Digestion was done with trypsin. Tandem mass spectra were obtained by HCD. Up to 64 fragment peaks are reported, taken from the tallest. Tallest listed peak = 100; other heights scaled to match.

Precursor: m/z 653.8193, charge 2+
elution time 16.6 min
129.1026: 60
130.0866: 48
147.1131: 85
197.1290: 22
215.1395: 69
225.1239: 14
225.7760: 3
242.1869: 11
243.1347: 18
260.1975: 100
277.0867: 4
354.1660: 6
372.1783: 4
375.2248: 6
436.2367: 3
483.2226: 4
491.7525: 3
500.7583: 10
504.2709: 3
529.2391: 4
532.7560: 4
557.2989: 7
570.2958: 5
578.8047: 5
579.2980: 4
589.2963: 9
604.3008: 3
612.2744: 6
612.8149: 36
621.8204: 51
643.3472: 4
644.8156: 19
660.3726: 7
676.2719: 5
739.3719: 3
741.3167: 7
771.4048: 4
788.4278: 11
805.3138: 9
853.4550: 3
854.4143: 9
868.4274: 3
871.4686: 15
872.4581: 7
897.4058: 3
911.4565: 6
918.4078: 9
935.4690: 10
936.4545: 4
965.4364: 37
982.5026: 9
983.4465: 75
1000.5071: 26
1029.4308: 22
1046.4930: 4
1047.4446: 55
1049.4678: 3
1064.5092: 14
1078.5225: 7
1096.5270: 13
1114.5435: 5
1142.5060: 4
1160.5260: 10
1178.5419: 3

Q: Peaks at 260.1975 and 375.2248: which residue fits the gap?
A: The residue mass of aspartate (D) is 115.0269, which matches the gap of 115.0273.

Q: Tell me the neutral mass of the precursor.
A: 1305.624 Da, the result of (m/z minus 1.00728) times 2.

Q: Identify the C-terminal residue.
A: The residue is lysine (K).

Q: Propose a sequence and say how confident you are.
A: ELEM[Oxidation]QREDLK
Confidence in the match: secure

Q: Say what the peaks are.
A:
y1-18: 129.1026
y1-17: 130.0866
y1: 147.1131
a2: 215.1395
b2-18: 225.1239
y2-18: 242.1869
b2: 243.1347
y2: 260.1975
int(EM[Oxidation]): 277.0867
b3-18: 354.1660
b3: 372.1783
y3: 375.2248
y8-64^2: 500.7583
y4: 504.2709
int(QRED): 529.2391
y8^2: 532.7560
y9-64^2: 557.2989
y9^2: 589.2963
p-64^2: 621.8204
y5-17: 643.3472
p-18^2: 644.8156
y5: 660.3726
b6-64: 739.3719
y6-17: 771.4048
y6: 788.4278
y7-64: 871.4686
y7: 935.4690
b8-64: 983.4465
y8-64: 1000.5071
b8-18: 1029.4308
y8-18: 1046.4930
b8: 1047.4446
y8: 1064.5092
b9-64: 1096.5270
b9-18: 1142.5060
b9: 1160.5260

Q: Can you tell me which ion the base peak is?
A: The annotation at m/z 260.1975 is y2, which stands for the last 2 residues (LK), charge 1+.

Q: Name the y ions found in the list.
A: y1, y2, y3, y4, y5, y6, y7, y8 and y9.

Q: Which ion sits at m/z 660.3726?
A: The peak at m/z 660.3726 is y5: the last 5 residues (REDLK), charge 1+.

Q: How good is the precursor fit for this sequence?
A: Since the calculated m/z is 653.8190, the error works out to +0.4 ppm.